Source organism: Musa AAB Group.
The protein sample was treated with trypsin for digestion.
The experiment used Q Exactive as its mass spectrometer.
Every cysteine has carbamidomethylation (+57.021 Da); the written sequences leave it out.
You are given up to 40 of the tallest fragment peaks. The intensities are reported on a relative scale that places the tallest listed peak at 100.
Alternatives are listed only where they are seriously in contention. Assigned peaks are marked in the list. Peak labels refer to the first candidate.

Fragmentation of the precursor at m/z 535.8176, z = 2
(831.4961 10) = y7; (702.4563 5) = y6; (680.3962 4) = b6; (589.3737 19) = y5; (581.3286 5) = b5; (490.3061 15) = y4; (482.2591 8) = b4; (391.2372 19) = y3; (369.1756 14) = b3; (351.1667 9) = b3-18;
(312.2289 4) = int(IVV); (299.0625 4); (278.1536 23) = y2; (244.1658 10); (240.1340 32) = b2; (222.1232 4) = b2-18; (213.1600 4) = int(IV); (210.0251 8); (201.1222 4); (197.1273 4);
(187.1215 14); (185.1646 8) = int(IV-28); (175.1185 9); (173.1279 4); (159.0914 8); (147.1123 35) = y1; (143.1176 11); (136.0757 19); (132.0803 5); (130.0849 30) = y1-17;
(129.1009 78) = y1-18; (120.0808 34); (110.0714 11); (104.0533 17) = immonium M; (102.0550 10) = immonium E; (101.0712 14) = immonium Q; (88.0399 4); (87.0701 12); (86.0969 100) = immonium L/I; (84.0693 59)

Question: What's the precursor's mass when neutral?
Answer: 1069.621 Da, where the mass equals 2 times (m/z − 1.00728).

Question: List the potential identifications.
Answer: {"[Gln->pyro-Glu]-QKEIVVLMK": "99%"}

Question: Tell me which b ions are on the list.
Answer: b2, b3, b4, b5 and b6.

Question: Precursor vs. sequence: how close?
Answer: The expected m/z is 535.8176, making the error +0.1 ppm.

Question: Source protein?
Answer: UspA domain-containing protein (A0A804L779, Musa acuminata), residues 94 to 102.